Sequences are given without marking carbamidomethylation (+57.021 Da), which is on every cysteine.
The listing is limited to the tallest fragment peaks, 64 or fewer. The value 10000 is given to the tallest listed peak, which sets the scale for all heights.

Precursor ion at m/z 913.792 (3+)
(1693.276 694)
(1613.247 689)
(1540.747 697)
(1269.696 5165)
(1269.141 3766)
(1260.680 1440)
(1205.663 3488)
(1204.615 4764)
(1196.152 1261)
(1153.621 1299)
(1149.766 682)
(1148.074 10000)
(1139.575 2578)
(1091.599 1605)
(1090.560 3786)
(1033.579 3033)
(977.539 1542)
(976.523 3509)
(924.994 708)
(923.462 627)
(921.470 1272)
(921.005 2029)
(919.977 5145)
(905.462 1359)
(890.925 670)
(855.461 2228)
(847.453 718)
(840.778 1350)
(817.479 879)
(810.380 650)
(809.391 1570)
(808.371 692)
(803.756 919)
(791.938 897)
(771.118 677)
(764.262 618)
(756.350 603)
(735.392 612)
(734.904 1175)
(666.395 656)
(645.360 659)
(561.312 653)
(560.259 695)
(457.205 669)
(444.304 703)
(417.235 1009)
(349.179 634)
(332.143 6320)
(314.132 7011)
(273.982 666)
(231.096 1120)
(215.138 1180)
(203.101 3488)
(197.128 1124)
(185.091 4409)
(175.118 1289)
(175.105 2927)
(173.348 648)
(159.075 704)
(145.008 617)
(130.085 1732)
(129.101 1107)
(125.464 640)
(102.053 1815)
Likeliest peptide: TTEIDNNIEQISSYKSEITELRR
Probability: 0.90
Monoisotopic mass: 2738.3723 Da; Protein match: Keratin, type I cytoskeletal 10 (KRT10, P13645); Location: 348-370; Taxon: Homo sapiens
Ions assigned:
imm. E: 102.053
a2: 175.105
y1: 175.118
b2-H2O: 185.091
IT-H2O internal: 197.128
b2: 203.101
IT internal: 215.138
TE internal: 231.096
b3-H2O: 314.132
b3: 332.143
y3: 444.304
b5: 560.259
y14 2+: 855.461
y15 2+: 919.977
y16 2+: 976.523
y18 2+: 1090.560
y19-NH3 2+: 1139.575
y19 2+: 1148.074
y20 2+: 1204.615
y21 2+: 1269.141

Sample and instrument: Sample: Homo sapiens. Frag. method: HCD.